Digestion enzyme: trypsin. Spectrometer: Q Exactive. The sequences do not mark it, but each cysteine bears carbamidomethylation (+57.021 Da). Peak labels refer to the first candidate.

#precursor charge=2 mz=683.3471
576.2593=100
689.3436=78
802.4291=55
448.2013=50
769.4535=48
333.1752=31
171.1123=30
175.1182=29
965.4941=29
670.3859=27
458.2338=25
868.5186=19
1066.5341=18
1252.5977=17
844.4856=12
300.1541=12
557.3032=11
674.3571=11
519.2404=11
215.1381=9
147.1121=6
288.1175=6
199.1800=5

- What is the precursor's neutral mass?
  1364.680 Da = 2 × (m/z − 1.00728).

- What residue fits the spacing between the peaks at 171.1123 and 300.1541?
  Gap 129.0418: glutamate (E), residue mass 129.0426.

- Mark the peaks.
  576.26 is y6, 689.34 is y7, 802.43 is y8, 448.20 is y4, 333.18 is y3, 171.11 is b2, 965.49 is y9, 1066.53 is y10, 1252.60 is y12, 300.15 is b3, 519.24 is y5, 147.11 is y1, 288.12 is int GET

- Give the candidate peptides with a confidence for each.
  IGETYLIGADGEK - 0.99

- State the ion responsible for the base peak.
  m/z 576.2593 is due to y6, that is, the last 6 residues (GADGEK), charge 1+.